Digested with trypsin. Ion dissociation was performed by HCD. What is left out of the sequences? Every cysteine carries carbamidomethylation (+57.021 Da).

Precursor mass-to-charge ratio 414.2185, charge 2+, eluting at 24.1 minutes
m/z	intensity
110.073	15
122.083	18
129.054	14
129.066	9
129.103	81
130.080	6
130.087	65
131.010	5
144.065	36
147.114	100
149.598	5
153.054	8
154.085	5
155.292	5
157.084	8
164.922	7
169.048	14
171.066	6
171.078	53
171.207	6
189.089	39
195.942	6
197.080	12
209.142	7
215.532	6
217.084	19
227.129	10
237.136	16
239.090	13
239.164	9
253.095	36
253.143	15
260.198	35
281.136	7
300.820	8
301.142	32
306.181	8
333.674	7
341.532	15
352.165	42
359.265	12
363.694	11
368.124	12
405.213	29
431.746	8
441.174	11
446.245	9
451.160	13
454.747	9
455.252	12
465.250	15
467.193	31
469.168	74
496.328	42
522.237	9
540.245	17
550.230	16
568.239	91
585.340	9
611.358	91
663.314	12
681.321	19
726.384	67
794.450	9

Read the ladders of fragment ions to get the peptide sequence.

Precursor at m/z 414.2185 and 2+, hence neutral mass 826.422 Da.

y ions in order from the C-terminus, measured from water plus a proton (19.018):
y1 147.114: +128.096 = K
y2 260.198: +113.084 = L/I
y3 359.265: +99.067 = V
y4 496.328: +137.063 = H
y5 611.358: +115.030 = D
y6 726.384: +115.026 = D
Step from the final y ion to the whole peptide (MH+): 101.05 = T

b ladder from the N-terminus, baseline proton = 1.007:
b2 217.084: +216.077 = a gap that may be D + T, or E + S (this step gives no order)
b4 469.168: +252.084 = a gap that may be D + H (this step gives no order)
b5 568.239: +99.071 = V
b6 681.321: +113.082 = L/I
MH+ less water exceeds the last b ion by 128.10, corresponding to K

For the matched peptide, TDDHVIK, the calculated mass is 826.418 Da. The mass differences alone cannot distinguish L from I.

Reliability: 99%
Marked peaks:
m/z 110.073: Imm-H
m/z 129.103: y1-H2O
m/z 130.087: y1-NH3
m/z 147.114: y1
m/z 189.089: a2
m/z 209.142: internal HV-CO
m/z 217.084: b2
m/z 237.136: internal HV
m/z 253.095: internal DH
m/z 260.198: y2
m/z 306.181: y5^2
m/z 352.165: internal DHV
m/z 359.265: y3
m/z 363.694: y6^2
m/z 368.124: internal DDH
m/z 405.213: precursor-H2O^2
m/z 441.174: a4
m/z 451.160: b4-H2O
m/z 465.250: internal DHVI
m/z 467.193: internal DDHV
m/z 469.168: b4
m/z 496.328: y4
m/z 540.245: a5
m/z 550.230: b5-H2O
m/z 568.239: b5
m/z 611.358: y5
m/z 663.314: b6-H2O
m/z 681.321: b6
m/z 726.384: y6